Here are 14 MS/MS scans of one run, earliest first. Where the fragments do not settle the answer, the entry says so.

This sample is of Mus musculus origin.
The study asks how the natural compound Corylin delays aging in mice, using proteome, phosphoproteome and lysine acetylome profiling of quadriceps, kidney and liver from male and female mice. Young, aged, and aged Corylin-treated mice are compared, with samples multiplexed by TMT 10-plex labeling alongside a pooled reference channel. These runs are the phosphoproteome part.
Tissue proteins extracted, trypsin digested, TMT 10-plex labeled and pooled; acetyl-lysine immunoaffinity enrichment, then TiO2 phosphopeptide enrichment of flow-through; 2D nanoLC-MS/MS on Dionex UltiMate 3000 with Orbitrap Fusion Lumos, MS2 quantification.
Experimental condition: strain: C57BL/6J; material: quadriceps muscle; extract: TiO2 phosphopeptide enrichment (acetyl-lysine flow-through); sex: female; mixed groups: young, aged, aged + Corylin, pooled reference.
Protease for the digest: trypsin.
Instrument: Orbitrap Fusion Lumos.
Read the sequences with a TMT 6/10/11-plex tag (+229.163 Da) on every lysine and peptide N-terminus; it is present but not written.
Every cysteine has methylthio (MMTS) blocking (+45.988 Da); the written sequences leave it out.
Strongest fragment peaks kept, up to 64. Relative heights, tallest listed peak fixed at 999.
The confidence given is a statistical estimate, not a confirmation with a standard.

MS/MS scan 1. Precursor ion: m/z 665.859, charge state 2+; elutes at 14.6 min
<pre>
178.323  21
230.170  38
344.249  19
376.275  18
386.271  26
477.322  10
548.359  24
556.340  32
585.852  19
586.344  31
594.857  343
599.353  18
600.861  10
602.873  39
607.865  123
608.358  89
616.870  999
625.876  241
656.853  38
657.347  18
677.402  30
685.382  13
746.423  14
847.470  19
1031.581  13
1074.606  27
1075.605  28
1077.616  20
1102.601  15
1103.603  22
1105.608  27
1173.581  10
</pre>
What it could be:
1. RTS(ph)EATK	leaning
2. RT(ph)SEATK	doubtful
Too few site-determining ions to place the modification firmly.
Interpreted peaks (top candidate): {"whole tag": 230.170, "y1": 376.275, "b1": 386.271, "y2": 477.322, "y3": 548.359, "b3-H3PO4": 556.340, "p-H3PO4++": 616.870, "p-H2O++": 656.853, "p-NH3++": 657.347, "y4": 677.402, "b4-H3PO4": 685.382, "y5-H3PO4": 746.423, "y6-H3PO4": 847.470}

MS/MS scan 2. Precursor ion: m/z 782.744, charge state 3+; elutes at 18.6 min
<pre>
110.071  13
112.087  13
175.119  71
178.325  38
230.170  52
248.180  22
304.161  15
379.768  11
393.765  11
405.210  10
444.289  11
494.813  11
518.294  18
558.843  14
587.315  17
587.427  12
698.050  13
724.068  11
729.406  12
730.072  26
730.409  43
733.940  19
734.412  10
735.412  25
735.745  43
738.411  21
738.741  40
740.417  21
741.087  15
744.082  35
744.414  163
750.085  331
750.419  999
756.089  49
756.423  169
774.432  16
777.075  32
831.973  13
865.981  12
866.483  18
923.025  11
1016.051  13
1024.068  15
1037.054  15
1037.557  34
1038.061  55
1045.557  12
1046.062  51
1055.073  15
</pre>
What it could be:
1. KQATTQSSSQRS(ph)LTER	leaning
2. KQATTQSSS(ph)QRSLTER	doubtful
3. KQATTQSS(ph)SQRSLTER	doubtful
4. KQATTQS(ph)SSQRSLTER	doubtful
Too few site-determining ions to place the modification firmly.
Interpreted peaks (top candidate): {"R-NH3 immonium": 112.087, "y1": 175.119, "whole tag": 230.170, "y2": 304.161, "b3++": 393.765, "y3": 405.210, "b4++": 444.289, "b5++": 494.813, "y4": 518.294, "b6++": 558.843, "y5-H3PO4": 587.315, "b1": 587.427, "b10-H2O++": 744.414, "p-H3PO4+++": 750.085, "p-NH3+++": 777.075, "b12-H3PO4++": 865.981, "b12-H3PO4++ 13C": 866.483}

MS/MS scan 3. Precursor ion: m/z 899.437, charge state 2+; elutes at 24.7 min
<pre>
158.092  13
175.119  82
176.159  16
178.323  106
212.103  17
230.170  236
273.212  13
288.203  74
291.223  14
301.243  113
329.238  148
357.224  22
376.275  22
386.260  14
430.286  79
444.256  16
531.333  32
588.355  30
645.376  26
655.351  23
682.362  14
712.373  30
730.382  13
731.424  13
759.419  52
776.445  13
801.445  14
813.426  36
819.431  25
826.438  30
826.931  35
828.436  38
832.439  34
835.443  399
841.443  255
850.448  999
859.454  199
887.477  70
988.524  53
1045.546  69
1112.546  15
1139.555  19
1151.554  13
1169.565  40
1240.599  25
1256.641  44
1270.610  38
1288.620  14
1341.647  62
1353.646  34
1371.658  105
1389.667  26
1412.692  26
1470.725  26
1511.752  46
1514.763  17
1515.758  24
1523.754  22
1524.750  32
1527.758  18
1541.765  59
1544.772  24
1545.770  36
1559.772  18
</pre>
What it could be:
1. VTTGGNQTGPNSS(ph)IR	fairly confident
2. VTTGGNQTGPNS(ph)SIR	doubtful
Too few site-determining ions to place the modification firmly.
Backbone bonds with an ion: 12 of 14
Stretches of unproven order: P10-N11, S12-S13
Interpreted peaks (top candidate): {"y1-NH3": 158.092, "y1": 175.119, "int PN": 212.103, "whole tag": 230.170, "y2": 288.203, "a1": 301.243, "b1": 329.238, "y3-H3PO4": 357.224, "b2": 430.286, "y4-H3PO4": 444.256, "b3": 531.333, "b4": 588.355, "b5": 645.376, "y6-H3PO4": 655.351, "y7-H3PO4": 712.373, "a6": 731.424, "b6": 759.419, "y8-H3PO4": 813.426, "p-H3PO4++": 850.448, "b7": 887.477, "b8": 988.524, "b9": 1045.546, "y11-H3PO4": 1112.546, "y12-H3PO4": 1169.565, "b11": 1256.641, "y13-H3PO4": 1270.610, "y14-H3PO4": 1371.658, "b13-H3PO4": 1412.692}

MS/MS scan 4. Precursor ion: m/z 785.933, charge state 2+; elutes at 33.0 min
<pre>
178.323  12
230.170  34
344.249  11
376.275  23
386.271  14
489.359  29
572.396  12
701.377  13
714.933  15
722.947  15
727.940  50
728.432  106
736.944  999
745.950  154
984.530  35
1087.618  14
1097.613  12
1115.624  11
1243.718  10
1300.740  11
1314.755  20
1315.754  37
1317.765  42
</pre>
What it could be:
1. REGETVT(ph)LK	tentative
2. REGET(ph)VTLK	doubtful
Too few site-determining ions to place the modification firmly.
Interpreted peaks (top candidate): {"whole tag": 230.170, "y1": 376.275, "b1": 386.271, "y2": 489.359, "y3-H3PO4": 572.396, "b4": 701.377, "p-H3PO4++": 736.944, "b7-H3PO4": 984.530, "y8-H3PO4": 1087.618, "b8-H3PO4": 1097.613}

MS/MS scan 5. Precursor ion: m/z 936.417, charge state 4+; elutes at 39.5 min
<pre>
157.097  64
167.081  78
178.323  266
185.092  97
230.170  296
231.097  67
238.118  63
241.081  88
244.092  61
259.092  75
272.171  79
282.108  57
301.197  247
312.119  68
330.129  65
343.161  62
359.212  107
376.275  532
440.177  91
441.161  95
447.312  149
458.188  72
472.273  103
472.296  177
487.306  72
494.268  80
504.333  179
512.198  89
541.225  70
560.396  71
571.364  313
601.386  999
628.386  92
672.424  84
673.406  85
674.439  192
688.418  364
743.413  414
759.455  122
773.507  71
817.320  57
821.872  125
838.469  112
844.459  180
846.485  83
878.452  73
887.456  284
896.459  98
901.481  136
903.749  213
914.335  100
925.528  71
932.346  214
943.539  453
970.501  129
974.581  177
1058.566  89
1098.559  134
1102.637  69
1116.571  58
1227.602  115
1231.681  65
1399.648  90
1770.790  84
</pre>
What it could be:
1. ELVGDTGS(ph)QEGDNEQPSGSETEEDPSASPQK	leaning
2. ELVGDTGSQEGDNEQPS(ph)GSETEEDPSASPQK	doubtful
3. ELVGDTGSQEGDNEQPSGS(ph)ETEEDPSASPQK	doubtful
Too few site-determining ions to place the modification firmly.
Interpreted peaks (top candidate): {"int VG": 157.097, "int PS-H2O": 167.081, "int PS": 185.092, "whole tag": 230.170, "int ET": 231.097, "int EE-H2O": 241.081, "int NE": 244.092, "int EE": 259.092, "y3++": 301.197, "int PSAS": 343.161, "b1": 359.212, "y1": 376.275, "int PSGSE": 458.188, "y7++": 472.273, "b2": 472.296, "y2-NH3": 487.306, "y2": 504.333, "b3": 571.364, "y3": 601.386, "b4": 628.386, "y4": 688.418, "b5": 743.413, "y5": 759.455, "b6": 844.459, "y6": 846.485, "b7": 901.481, "y7-H2O": 925.528, "y7": 943.539, "b8-H3PO4": 970.501, "y8": 1058.566, "b9-H3PO4": 1098.559, "b10-H3PO4": 1227.602, "b12-H3PO4": 1399.648, "b15-H3PO4": 1770.790}

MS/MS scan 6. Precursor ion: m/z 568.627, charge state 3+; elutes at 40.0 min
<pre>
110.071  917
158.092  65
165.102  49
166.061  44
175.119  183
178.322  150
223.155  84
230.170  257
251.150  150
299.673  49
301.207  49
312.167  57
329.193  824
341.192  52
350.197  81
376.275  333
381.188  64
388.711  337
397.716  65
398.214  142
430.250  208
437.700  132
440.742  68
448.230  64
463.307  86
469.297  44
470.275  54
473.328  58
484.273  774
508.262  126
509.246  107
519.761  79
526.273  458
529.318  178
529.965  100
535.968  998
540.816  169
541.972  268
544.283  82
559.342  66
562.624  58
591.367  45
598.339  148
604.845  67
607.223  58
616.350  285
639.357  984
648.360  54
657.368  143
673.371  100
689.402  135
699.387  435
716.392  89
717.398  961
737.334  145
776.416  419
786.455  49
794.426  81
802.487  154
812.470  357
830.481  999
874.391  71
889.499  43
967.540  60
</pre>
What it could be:
1. AEVSTIHLQS(ph)PGR	confident
Backbone bonds with an ion: 11 of 12
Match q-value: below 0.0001
Stretches of unproven order: P11-G12
Interpreted peaks: {"H immonium": 110.071, "y1-NH3": 158.092, "y3++": 165.102, "y1": 175.119, "int IH-CO": 223.155, "whole tag": 230.170, "int IH": 251.150, "b1": 301.207, "y3-NH3": 312.167, "y3": 329.193, "y7-H3PO4++": 388.711, "y4-H3PO4": 398.214, "b2": 430.250, "y7++": 437.700, "b7++": 484.273, "y5-H3PO4": 526.273, "b3": 529.318, "p-H3PO4+++": 535.968, "b8++": 540.816, "p-H2O+++": 562.624, "b4-H2O": 598.339, "b9++": 604.845, "y5-NH3": 607.223, "b4": 616.350, "y6-H3PO4": 639.357, "a5": 689.402, "b5-H2O": 699.387, "b12-H3PO4++": 716.392, "b5": 717.398, "y6": 737.334, "y7-H3PO4": 776.416, "a6": 802.487, "b6-H2O": 812.470, "b6": 830.481, "y7": 874.391, "y8-H3PO4": 889.499, "b7": 967.540}

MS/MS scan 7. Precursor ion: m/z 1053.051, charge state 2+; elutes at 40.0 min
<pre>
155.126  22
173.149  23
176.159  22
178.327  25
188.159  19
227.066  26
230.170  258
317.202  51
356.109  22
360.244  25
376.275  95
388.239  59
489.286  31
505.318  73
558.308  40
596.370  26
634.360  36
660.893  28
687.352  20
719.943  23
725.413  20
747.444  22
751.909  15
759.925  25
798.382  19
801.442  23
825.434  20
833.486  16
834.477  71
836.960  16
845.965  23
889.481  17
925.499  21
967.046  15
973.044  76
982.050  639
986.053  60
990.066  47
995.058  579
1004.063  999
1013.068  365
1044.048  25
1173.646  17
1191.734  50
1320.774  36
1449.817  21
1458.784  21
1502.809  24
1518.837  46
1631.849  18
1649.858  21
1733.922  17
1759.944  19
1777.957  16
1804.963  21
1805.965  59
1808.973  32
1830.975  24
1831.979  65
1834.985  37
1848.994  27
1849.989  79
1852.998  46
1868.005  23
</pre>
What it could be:
1. SATS(ph)EEKSLEEK	confident
Backbone bonds with an ion: 11 of 11
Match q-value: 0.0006
Stretches of unproven order: none
Interpreted peaks: {"whole tag": 230.170, "b1": 317.202, "a2": 360.244, "y1": 376.275, "b2": 388.239, "b3": 489.286, "y2": 505.318, "b4-H3PO4": 558.308, "y6++": 596.370, "y3": 634.360, "y7++": 660.893, "b5-H3PO4": 687.352, "y8++": 725.413, "y4": 747.444, "b10-H3PO4++": 751.909, "y9-H3PO4++": 759.925, "y5": 834.477, "y11-H3PO4++": 845.965, "p-H3PO4++": 1004.063, "p-H2O++": 1044.048, "b7-H3PO4": 1173.646, "y6": 1191.734, "y7": 1320.774, "y8": 1449.817, "b10-H3PO4": 1502.809, "y9-H3PO4": 1518.837, "b11-H3PO4": 1631.849}

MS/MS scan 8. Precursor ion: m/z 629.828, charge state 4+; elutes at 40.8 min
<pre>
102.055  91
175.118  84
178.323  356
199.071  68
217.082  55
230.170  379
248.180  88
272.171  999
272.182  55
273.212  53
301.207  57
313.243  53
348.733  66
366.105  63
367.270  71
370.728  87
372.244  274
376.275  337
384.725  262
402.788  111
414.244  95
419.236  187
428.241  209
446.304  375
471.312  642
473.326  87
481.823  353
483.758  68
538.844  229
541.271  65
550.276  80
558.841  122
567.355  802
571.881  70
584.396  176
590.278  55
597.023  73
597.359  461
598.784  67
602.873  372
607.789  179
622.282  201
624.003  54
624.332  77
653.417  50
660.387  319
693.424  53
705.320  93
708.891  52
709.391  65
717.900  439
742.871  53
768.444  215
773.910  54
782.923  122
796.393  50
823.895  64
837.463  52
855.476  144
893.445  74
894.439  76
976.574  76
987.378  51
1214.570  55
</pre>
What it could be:
1. AAVLS(ph)DSEDDAGNASAKK	fairly confident
Backbone bonds with an ion: 14 of 17
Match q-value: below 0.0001
Stretches of unproven order: S5-E8
Interpreted peaks: {"E immonium": 102.055, "int SE-H2O": 199.071, "int SE": 217.082, "whole tag": 230.170, "a1": 273.212, "b1": 301.207, "y2++": 367.270, "b2": 372.244, "y1": 376.275, "y3++": 402.788, "y4++": 446.304, "b3": 471.312, "y5++": 481.823, "y6++": 538.844, "y7-NH3++": 558.841, "y7++": 567.355, "b4": 584.396, "y8++": 602.873, "b5-H3PO4": 653.417, "y9++": 660.387, "y10-H2O++": 708.891, "y10-NH3++": 709.391, "y10++": 717.900, "b6-H3PO4": 768.444, "y11-NH3++": 773.910, "b7-H3PO4": 855.476, "b10-H3PO4": 1214.570}

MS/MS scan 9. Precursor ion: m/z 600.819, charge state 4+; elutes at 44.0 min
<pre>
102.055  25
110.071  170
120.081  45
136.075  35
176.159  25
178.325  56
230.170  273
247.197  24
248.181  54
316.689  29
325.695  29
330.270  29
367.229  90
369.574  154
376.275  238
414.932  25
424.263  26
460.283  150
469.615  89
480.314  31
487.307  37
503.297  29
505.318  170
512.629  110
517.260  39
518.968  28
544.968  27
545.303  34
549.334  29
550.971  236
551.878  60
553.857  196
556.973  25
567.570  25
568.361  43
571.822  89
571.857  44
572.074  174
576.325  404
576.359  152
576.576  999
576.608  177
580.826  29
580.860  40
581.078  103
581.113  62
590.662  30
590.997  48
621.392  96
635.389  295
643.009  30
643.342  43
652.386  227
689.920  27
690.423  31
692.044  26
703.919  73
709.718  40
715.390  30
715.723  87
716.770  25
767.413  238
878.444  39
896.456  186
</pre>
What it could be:
1. HIS(ph)TVKYHEDFEK	leaning
2. HIST(ph)VKYHEDFEK	doubtful
Too few site-determining ions to place the modification firmly.
Interpreted peaks (top candidate): {"E immonium": 102.055, "H immonium": 110.071, "F immonium": 120.081, "Y immonium": 136.075, "whole tag": 230.170, "b4-H3PO4++": 325.695, "b1": 367.229, "y1": 376.275, "b2": 480.314, "y2-H2O": 487.307, "y2": 505.318, "y6++": 517.260, "b3-H3PO4": 549.334, "b6-H3PO4++": 553.857, "p-H3PO4++++": 576.325, "p-H3PO4++++ 13C": 576.576, "b7-H3PO4++": 635.389, "y3": 652.386, "b8-H3PO4++": 703.919, "y4": 767.413, "y5-H2O": 878.444, "y5": 896.456}

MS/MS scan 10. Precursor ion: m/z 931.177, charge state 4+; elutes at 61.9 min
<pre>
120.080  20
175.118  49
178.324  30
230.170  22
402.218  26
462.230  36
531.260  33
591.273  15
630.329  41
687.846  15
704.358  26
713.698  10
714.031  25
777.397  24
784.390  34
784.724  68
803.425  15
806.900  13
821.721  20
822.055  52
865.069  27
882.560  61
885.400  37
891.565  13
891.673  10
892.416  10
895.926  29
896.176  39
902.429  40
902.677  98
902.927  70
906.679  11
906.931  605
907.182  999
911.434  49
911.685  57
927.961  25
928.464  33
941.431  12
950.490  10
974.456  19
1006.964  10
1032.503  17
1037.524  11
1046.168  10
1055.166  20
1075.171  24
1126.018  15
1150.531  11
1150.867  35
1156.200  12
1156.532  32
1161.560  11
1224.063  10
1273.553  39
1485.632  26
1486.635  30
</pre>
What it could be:
1. GDEVFT(ph)ATEGRTHIEQRPDCSSFVIESAER	leaning
2. GDEVFTAT(ph)EGRTHIEQRPDCSSFVIESAER	doubtful
Too few site-determining ions to place the modification firmly.
Interpreted peaks (top candidate): {"F immonium": 120.080, "y1": 175.118, "whole tag": 230.170, "b2": 402.218, "y4": 462.230, "b3": 531.260, "y5": 591.273, "b4": 630.329, "b11-H3PO4++": 687.846, "y6": 704.358, "b5": 777.397, "y7": 803.425, "b13-H3PO4++": 806.900, "y21+++": 821.721, "y21+++ 13C": 822.055, "y15++": 885.400, "p-H3PO4++++": 906.679, "b15-H3PO4++": 927.961, "b15-H3PO4++ 13C": 928.464, "y8": 950.490, "y9": 1037.524, "b9-H3PO4": 1161.560, "y11": 1273.553, "y13": 1485.632, "y13 13C": 1486.635}

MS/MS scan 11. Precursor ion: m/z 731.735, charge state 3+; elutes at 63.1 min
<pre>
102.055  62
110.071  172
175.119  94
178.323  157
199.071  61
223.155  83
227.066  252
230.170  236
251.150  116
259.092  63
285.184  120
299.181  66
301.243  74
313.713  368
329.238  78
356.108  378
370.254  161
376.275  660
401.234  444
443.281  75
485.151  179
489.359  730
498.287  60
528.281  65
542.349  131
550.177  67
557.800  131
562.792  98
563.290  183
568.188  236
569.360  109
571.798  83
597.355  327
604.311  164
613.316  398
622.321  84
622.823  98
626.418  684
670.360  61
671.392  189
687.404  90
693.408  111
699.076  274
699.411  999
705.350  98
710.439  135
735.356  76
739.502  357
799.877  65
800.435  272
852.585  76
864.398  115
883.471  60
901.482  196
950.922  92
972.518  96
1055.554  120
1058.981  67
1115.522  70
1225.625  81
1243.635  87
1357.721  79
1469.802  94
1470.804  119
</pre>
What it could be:
1. VNVEETAT(ph)STILHIK	leaning
2. VNVEETATS(ph)TILHIK	doubtful
Too few site-determining ions to place the modification firmly.
Interpreted peaks (top candidate): {"E immonium": 102.055, "H immonium": 110.071, "int LH-CO": 223.155, "whole tag": 230.170, "int LH": 251.150, "int EE": 259.092, "a1": 301.243, "y3++": 313.713, "b1": 329.238, "y4++": 370.254, "y1": 376.275, "b2": 443.281, "y2": 489.359, "b3": 542.349, "y14+++": 622.321, "y3": 626.418, "b4": 671.392, "p-H3PO4+++": 699.076, "y4": 739.502, "b5": 800.435, "y5": 852.585, "b6-H2O": 883.471, "b6": 901.482, "b7": 972.518, "b8-H3PO4": 1055.554, "b10-H3PO4": 1243.635, "b12-H3PO4": 1469.802, "b12-H3PO4 13C": 1470.804}

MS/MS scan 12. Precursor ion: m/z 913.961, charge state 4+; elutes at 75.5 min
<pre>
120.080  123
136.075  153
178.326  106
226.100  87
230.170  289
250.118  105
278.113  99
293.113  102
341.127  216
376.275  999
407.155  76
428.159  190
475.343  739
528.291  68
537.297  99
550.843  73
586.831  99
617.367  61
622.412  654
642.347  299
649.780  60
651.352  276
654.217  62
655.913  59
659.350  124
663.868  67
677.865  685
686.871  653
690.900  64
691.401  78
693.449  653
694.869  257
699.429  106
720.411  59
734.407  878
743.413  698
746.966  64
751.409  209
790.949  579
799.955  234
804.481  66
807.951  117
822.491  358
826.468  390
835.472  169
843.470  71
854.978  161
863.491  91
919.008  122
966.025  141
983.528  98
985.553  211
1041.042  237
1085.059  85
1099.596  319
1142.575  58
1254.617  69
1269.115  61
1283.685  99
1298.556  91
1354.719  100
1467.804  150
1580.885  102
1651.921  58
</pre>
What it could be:
1. SKVAQQPLSLVGCDVLPDPSPDHLY(ph)SFR	tentative
Interpreted peaks: {"F immonium": 120.080, "Y immonium": 136.075, "whole tag": 230.170, "b6++": 550.843, "y10++": 649.780, "b8++": 655.913, "b9++": 699.429, "b10-H2O++": 746.966, "b14++": 966.025, "y10": 1298.556}

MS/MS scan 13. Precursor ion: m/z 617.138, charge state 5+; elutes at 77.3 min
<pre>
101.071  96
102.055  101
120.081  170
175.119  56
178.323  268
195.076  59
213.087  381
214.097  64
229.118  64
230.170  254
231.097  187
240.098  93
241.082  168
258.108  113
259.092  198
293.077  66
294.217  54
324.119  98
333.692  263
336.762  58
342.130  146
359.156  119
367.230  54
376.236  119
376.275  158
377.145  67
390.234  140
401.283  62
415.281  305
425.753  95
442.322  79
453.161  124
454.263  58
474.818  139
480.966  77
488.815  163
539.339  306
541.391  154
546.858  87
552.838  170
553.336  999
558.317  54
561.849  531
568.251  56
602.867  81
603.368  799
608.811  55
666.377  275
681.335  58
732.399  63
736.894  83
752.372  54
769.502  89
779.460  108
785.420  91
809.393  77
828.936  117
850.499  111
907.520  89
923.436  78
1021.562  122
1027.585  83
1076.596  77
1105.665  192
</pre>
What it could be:
1. LVVLDEELEGVSPDELKDELPER	fairly confident
Backbone bonds with an ion: 9 of 22
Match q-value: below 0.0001
Stretches of unproven order: L1-V2, L4-D5, L8-V11, D14-L16, K17-E22
Interpreted peaks: {"E immonium": 102.055, "y1": 175.119, "whole tag": 230.170, "b2": 442.322, "b3": 541.391, "y7++": 558.317, "y10++": 736.894, "b5": 769.502, "y11++": 785.420, "y12++": 828.936, "b7": 1027.585}

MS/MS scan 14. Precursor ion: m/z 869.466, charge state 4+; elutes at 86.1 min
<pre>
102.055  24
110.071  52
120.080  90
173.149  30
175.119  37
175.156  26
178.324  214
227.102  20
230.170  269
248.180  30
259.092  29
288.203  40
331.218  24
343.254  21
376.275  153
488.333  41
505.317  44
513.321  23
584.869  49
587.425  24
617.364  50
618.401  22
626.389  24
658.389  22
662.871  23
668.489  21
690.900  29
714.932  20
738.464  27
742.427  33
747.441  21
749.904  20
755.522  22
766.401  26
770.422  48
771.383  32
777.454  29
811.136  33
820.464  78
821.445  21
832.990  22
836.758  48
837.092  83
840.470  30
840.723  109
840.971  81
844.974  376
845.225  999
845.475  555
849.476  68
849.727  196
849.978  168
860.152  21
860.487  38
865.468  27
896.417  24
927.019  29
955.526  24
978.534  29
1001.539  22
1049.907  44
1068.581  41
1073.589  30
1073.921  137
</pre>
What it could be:
1. TLS(ph)QELVSLRGELVAASSACEKLEK	fairly confident
Backbone bonds with an ion: 9 of 24
Stretches of unproven order: L2-S3, Q4-E12, L13-A16, A19-E21
Interpreted peaks: {"E immonium": 102.055, "whole tag": 230.170, "b1": 331.218, "y1": 376.275, "y4++": 488.333, "y2": 505.317, "b3-H3PO4": 513.321, "y3": 618.401, "y7++": 662.871, "y9++": 749.904, "b5-H3PO4": 770.422, "p-H3PO4++++": 844.974, "p-H3PO4++++ 13C": 845.225, "p-H3PO4++++ 13C2": 845.475, "y13++": 927.019, "y22+++": 955.526}